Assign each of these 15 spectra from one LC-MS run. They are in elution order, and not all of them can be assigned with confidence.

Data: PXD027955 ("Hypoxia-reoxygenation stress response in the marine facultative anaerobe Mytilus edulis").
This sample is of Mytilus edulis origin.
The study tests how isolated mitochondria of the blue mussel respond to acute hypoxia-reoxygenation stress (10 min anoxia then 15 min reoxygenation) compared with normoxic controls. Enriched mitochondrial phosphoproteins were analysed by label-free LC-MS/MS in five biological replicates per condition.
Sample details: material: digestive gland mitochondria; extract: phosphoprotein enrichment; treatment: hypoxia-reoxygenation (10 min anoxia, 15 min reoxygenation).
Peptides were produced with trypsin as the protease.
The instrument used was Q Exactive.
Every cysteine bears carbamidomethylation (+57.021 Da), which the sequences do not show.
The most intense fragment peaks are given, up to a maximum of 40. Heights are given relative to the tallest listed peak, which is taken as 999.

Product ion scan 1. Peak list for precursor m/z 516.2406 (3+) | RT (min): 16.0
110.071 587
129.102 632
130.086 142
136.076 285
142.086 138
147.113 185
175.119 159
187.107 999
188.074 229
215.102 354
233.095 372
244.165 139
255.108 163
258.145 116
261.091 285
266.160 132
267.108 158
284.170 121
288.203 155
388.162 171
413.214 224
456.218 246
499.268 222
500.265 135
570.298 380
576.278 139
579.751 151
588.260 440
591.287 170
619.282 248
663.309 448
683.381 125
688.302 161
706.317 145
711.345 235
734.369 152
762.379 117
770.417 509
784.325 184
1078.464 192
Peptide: DRPSYSQPTDNHK isolated at M+2
Estimated confidence: probable, 95%
Mods: none
Source protein: SH3KBP1 (MEDL_15033, A0A8S3R1A4)
Fragment assignments: y1 = 147.113, y2 = 284.170, y6 = 711.345, b4 = 456.218, b5 = 619.282, b6 = 706.317, y1-H2O = 129.102, y1-NH3 = 130.086, y2-H2O = 266.160, b2-NH3 = 255.108, b6-H2O = 688.302, a5 = 591.287, immonium H = 110.071, immonium Y = 136.076

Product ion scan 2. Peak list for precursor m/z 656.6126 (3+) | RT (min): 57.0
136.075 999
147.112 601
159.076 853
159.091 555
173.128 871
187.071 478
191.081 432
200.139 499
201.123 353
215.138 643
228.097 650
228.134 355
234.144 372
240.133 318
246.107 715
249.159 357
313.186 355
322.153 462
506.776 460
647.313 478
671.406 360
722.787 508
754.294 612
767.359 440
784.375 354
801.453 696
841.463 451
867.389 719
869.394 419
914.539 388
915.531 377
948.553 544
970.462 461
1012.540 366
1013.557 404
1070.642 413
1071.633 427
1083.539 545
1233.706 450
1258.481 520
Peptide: TGSIYWDDEDHNNANSK isolated at M+2
Estimated confidence: confident, 99%
Mods: none
Source protein: Chitin-binding type-2 domain-containing protein (MEDL_28672, A0A8S3S2R3)
Fragment assignments: y1 = 147.112, y2 = 234.144, y6 = 647.313, y11 = 1258.481, y12++ = 722.787, b2 = 159.076, b3 = 246.107, b3-H2O = 228.097, immonium Y = 136.075, immonium W = 159.091

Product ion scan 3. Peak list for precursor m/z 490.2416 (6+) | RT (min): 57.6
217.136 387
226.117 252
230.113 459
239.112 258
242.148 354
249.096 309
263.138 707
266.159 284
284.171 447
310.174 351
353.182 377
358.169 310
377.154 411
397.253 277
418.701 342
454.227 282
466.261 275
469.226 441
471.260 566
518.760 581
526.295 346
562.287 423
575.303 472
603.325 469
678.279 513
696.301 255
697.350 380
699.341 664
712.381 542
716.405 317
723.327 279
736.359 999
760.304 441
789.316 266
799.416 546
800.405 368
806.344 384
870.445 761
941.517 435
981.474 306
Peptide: LQQHVADFDN(+0.98)HGDQM(+15.99)IKPQIHGVYK isolated at M+1
Estimated confidence: possible, 45%
Other possibilities: LQQ(+0.98)HVADFDNHGDQM(+15.99)IKPQIHGVYK isolated at M+1 (unlikely, 20%); LQQHVADFDNHGDQ(+0.98)M(+15.99)IKPQIHGVYK isolated at M+1 (unlikely, 15%); LQQHVADFDNHGDQM(+15.99)IKPQIHGVYK isolated at M+2 (unlikely, 5%); another sequence or form (unlikely, 15%)
Deamidation and a 13C precursor both add about 1 Da.
Source protein: CYP17A (MEDL_50300, A0A8S3TW66)
Fragment assignments for the leading candidate: y2 = 310.174, y4 = 466.261, y5 = 603.325, y6 = 716.405, y8 = 941.517, y8++ = 471.260, b2 = 242.148, b3-NH3 = 353.182

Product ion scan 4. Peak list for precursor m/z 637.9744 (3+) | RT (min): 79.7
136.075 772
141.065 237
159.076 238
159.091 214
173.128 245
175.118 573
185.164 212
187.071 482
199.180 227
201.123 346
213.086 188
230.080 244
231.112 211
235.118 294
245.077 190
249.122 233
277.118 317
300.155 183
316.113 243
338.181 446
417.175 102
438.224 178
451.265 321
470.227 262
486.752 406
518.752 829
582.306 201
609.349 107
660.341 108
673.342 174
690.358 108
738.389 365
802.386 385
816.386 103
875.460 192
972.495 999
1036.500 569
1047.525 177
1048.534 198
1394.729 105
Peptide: ADEFEVALPHEIM(+15.99)THR isolated at M+1
Estimated confidence: confident, 98%
Mods: oxidation on M13
Source protein: Oxysterol-binding protein (MEDL_33886, A0A8S3SNY9)
Fragment assignments: y1 = 175.118, y5 = 673.342, y6 = 802.386, y7++ = 470.227, y8 = 1036.500, y8++ = 518.752, y11++ = 660.341, b2 = 187.071, b3 = 316.113, y5-CH4SO = 609.349, y6-CH4SO = 738.389, y7-CH4SO++ = 438.224, y8-CH4SO = 972.495, y8-CH4SO++ = 486.752, a2 = 159.076, int(EVA) = 300.155

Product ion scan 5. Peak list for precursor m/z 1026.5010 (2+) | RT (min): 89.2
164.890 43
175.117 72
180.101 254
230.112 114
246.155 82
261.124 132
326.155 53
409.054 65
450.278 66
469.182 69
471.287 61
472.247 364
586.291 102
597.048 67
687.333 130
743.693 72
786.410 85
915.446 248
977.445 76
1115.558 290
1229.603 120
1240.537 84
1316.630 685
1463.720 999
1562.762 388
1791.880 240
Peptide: no reliable match

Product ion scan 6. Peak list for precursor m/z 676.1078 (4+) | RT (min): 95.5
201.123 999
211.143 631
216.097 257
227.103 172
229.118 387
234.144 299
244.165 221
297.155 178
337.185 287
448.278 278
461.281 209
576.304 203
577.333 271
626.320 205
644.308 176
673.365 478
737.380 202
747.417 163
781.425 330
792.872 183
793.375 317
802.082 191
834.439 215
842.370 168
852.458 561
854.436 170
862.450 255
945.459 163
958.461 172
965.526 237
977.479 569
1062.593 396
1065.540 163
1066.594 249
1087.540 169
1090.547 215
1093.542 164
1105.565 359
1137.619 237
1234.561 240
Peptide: TVPLVNTVKDWDVQKDDAEVTLSK isolated at M+1
Estimated confidence: probable, 85%
Other possibilities: another sequence or form (unlikely, 15%)
Mods: none
Source protein: Uncharacterized protein (MEDL_16221, A0A8S3QWV2)
Fragment assignments: y2 = 234.144, y4 = 448.278, y7 = 747.417, y8 = 862.450, y9 = 977.479, y10 = 1105.565, y16+++ = 626.320, b2 = 201.123, y19-NH3++ = 1087.540

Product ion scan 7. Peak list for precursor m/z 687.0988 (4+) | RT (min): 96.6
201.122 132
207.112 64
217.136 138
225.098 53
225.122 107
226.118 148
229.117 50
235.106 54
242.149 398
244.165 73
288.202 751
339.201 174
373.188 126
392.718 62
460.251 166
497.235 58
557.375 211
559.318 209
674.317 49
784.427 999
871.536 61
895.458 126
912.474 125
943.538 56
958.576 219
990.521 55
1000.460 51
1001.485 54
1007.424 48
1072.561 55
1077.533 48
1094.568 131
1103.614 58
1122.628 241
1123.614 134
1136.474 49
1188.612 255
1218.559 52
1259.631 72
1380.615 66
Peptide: IQMLEGVYYHSHYPLQPQVGDLR isolated at M+2
Estimated confidence: probable, 90%
Mods: none
Source protein: Transmembrane protein 43 (MEDL_10933, A0A8S3QMJ4)
Fragment assignments: y2 = 288.202, y4 = 460.251, y5 = 559.318, y7 = 784.427, y7++ = 392.718, y8 = 912.474, y10 = 1122.628, b2 = 242.149, b3 = 373.188, y8-NH3 = 895.458, b2-NH3 = 225.122, int(DL-CO) = 201.122, int(HS) = 225.098, int(QP) = 226.118, int(DL) = 229.117, int(PLQ) = 339.201, int(PQVGD) = 497.235

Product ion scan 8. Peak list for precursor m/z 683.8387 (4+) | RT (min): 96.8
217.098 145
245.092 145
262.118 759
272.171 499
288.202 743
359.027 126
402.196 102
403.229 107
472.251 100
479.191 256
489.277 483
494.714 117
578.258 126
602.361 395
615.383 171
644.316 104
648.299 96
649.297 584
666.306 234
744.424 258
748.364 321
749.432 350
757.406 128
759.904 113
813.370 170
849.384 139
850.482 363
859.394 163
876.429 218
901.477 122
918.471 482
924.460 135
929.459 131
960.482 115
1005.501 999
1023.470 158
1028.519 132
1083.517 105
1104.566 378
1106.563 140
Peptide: SGKETYFADDVVRDNPSTFINTVR isolated at M+1
Estimated confidence: probable, 90%
Mods: none
Source protein: CD109 (MEDL_2887, A0A8S3PUP2)
Fragment assignments: y4 = 489.277, y5 = 602.361, y6 = 749.432, y7 = 850.482, y13++ = 759.904, y16++ = 924.460, b4 = 402.196, b6 = 666.306, b7 = 813.370, b15++ = 849.384, b20+++ = 748.364, y4-NH3 = 472.251, b6-H2O = 648.299, b6-H2O 13C = 649.297

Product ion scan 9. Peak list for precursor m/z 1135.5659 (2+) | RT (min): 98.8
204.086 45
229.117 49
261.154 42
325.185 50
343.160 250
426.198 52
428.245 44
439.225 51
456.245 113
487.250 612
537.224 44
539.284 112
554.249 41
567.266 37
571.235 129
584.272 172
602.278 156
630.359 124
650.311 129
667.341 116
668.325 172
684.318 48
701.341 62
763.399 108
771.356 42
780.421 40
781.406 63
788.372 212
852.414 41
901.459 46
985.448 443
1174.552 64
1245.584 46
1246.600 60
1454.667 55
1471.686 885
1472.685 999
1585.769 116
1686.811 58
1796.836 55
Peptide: LDNLQTIPEAGSEISVDPEGGK isolated at M+1
Estimated confidence: confident, 99%
Mods: none
Source protein: Uncharacterized protein (MEDL_59639, A0A8S3V066)
Fragment assignments: y3 = 261.154, y5 = 487.250, y6 = 602.278, y7 = 701.341, y8 = 788.372, y9 = 901.459, y12 = 1174.552, y13 = 1245.584, y15 = 1471.686, b2 = 229.117, b3 = 343.160, b4 = 456.245, y6-H2O = 584.272, y7-NH3 = 684.318, y8-NH3 = 771.356, y15-NH3 = 1454.667, y18-NH3 = 1796.836, b6-H2O = 667.341, b6-NH3 = 668.325, b7-H2O = 780.421, b7-NH3 = 781.406, int(PEAGSE) = 571.235, y15 13C = 1472.685

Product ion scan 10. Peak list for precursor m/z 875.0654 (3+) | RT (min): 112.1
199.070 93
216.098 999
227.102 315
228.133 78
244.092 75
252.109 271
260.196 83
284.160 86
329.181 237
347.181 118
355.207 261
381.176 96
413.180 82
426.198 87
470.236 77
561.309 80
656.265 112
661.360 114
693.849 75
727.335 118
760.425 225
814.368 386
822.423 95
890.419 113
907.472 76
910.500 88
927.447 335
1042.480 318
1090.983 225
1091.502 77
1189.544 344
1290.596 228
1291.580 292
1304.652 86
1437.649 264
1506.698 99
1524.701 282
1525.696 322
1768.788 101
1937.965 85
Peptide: TNLNPEWNESFTFDLSQEDHAK isolated at M+1
Estimated confidence: likely, 75%
Other possibilities: TNLNPEWN(+0.98)ESFTFDLSQEDHAK (unlikely, 20%)
Deamidation and a 13C precursor both add about 1 Da.
Source protein: protein kinase C (MEDL_52738, A0A8S3U3G8)
Fragment assignments for the leading candidate: y3 = 355.207, y4 = 470.236, y6 = 727.335, y7 = 814.368, y8 = 927.447, y9 = 1042.480, y10 = 1189.544, y11 = 1290.596, y12 = 1437.649, y13 = 1524.701, b2 = 216.098, b3 = 329.181, y13-H2O = 1506.698, b2-NH3 = 199.070, b4-NH3 = 426.198, int(PE) = 227.102, int(NL) = 228.133, int(NE) = 244.092, int(PEW) = 413.180, int(PEWNE) = 656.265, y13 13C = 1525.696

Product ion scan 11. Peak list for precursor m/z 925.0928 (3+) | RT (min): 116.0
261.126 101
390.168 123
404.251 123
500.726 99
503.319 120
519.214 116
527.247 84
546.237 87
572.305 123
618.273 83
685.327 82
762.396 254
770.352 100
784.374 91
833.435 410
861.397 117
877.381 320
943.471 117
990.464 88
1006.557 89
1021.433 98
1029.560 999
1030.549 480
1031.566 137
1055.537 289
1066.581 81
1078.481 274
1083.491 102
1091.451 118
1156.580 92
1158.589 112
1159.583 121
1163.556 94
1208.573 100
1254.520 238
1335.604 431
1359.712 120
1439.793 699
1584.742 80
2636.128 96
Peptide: M(+15.99)LEEPLMCAYCVTEPVAGSDVSGIK isolated at M+1
Estimated confidence: probable, 90%
Mods: oxidation on M1
Source protein: Medium-chain specific acyl-CoA dehydrogenase, mitochondrial (MEDL_58753, A0A8S3UN61)
Fragment assignments: y4 = 404.251, y5 = 503.319, y8 = 762.396, y9 = 833.435, y11 = 1029.560, y12 = 1158.589, b2 = 261.126, b3 = 390.168, b4 = 519.214, b9 = 1091.451, b10 = 1254.520, int(PVAGSD) = 527.247, y12 13C = 1159.583

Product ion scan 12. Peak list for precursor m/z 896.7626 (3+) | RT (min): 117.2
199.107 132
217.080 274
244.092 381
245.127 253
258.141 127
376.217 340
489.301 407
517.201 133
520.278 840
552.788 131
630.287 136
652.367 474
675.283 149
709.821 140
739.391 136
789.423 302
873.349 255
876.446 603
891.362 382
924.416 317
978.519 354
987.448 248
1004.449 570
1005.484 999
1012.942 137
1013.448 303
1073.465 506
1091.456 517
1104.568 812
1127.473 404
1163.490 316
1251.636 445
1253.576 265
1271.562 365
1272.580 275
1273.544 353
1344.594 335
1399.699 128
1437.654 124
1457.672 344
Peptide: ENFFHSEISPTFFVESHYIGATK isolated at M+1
Estimated confidence: confident, 99%
Mods: none
Source protein: Vitellogenin (MEDL_8662, A0A8S3QDI8)
Fragment assignments: y4 = 376.217, y5 = 489.301, y6 = 652.367, y7 = 789.423, y8 = 876.446, y9 = 1005.484, y10 = 1104.568, y10++ = 552.788, y11 = 1251.636, b2 = 244.092, b5 = 675.283, b7 = 891.362, b8 = 1004.449, b7-H2O = 873.349, b9-H2O = 1073.465, b11-H2O = 1271.562, b12-H2O++ = 709.821, int(PT) = 199.107, int(SE) = 217.080, int(ESHY) = 517.201

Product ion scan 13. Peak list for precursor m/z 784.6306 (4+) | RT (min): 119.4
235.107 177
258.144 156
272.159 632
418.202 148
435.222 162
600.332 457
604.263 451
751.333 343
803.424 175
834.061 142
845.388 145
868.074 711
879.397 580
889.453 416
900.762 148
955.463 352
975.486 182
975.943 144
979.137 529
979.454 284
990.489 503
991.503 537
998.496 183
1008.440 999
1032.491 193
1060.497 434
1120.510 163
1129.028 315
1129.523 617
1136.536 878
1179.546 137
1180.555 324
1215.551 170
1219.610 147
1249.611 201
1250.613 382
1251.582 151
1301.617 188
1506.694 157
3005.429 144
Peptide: SLAYVTAATHGLNEEAEQLKEQFGENER isolated at M+1
Estimated confidence: probable, 90%
Other possibilities: SLAYVTAATHGLN(+0.98)EEAEQLKEQFGENER (unlikely, 5%)
Deamidation and a 13C precursor both add about 1 Da.
Mods: none
Fragment assignments for the leading candidate: y3 = 418.202, y5 = 604.263, y6 = 751.333, y7 = 879.397, y8 = 1008.440, y9 = 1136.536, y10 = 1249.611, y12 = 1506.694, y18++ = 1060.497, y19++ = 1129.028, y20++ = 1179.546, y22+++ = 834.061, y24+++ = 900.762, b3 = 272.159, b4 = 435.222, y14-NH3++ = 845.388, y19-NH3++ = 1120.510, int(AY) = 235.107, int(KE) = 258.144, y19++ 13C = 1129.523, y10 13C = 1250.613

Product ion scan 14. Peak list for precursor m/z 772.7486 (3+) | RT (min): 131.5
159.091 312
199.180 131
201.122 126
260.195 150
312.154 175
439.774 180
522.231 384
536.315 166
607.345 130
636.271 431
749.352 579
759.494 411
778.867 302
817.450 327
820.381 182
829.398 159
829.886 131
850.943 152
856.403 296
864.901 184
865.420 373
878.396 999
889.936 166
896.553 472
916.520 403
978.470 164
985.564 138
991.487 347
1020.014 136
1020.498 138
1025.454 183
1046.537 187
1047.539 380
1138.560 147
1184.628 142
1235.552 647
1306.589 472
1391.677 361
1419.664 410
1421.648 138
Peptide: RYSDNLELEDAIHTAILTLK isolated at M+1
Estimated confidence: confident, 99%
Mods: none
Source protein: Proteasome subunit alpha type (MEDL_62465, A0A8S3UYV2)
Fragment assignments: y2 = 260.195, y7 = 759.494, y8 = 896.553, b4 = 522.231, b5 = 636.271, b6 = 749.352, b7 = 878.396, b8 = 991.487, b10 = 1235.552, b11 = 1306.589, b12 = 1419.664, b13++ = 778.867, b14++ = 829.398, b15++ = 864.901, y8-H2O++ = 439.774, b14-H2O++ = 820.381, b15-NH3++ = 856.403, b18-NH3++ = 1020.014, a12 = 1391.677

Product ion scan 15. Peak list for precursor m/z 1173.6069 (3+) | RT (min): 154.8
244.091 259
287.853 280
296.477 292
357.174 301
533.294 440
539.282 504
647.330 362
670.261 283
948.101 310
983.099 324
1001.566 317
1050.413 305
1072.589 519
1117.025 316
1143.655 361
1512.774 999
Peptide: DQLLSILDKGSVAGDPVFMCDLAAQLLNSVEAK isolated at M+1
Estimated confidence: probable, 90%
Mods: only the fixed ones
Fragment assignments: y5 = 533.294, y6 = 647.330, y9 = 1001.566, y10 = 1072.589, b2 = 244.091, b3 = 357.174, b15 = 1512.774, b5-H2O = 539.282